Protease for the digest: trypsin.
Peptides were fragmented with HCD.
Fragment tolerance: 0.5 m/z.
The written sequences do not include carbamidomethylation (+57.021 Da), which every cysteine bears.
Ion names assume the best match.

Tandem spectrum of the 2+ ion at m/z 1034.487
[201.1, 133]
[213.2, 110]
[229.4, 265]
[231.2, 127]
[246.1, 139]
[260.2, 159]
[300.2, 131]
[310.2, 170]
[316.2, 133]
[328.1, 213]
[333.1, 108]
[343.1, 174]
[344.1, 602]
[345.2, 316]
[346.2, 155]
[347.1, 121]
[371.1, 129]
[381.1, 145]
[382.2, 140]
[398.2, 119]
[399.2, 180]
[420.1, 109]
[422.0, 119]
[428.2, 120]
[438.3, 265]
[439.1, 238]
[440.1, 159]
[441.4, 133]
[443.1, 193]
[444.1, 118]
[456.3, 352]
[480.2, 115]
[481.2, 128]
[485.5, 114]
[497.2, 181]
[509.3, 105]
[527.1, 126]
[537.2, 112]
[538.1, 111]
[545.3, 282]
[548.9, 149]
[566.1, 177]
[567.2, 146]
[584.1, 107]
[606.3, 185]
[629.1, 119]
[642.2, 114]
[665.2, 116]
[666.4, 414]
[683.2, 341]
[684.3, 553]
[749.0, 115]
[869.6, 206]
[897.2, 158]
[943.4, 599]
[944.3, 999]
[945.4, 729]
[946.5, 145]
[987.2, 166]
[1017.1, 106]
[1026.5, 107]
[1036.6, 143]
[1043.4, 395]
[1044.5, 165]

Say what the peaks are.
439.1 y3+; 683.2 y5+; 943.4 y7+; 749.0 y13++; 344.1 b3+; 443.1 b4+; 629.1 b6+; 665.2 y5-H2O+

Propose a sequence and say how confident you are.
DDIVEGPNGEVPYPFTYR (very high, 99%)

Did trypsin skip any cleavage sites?
No missed cleavages.

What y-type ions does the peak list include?
y3, y5, y7 and y13.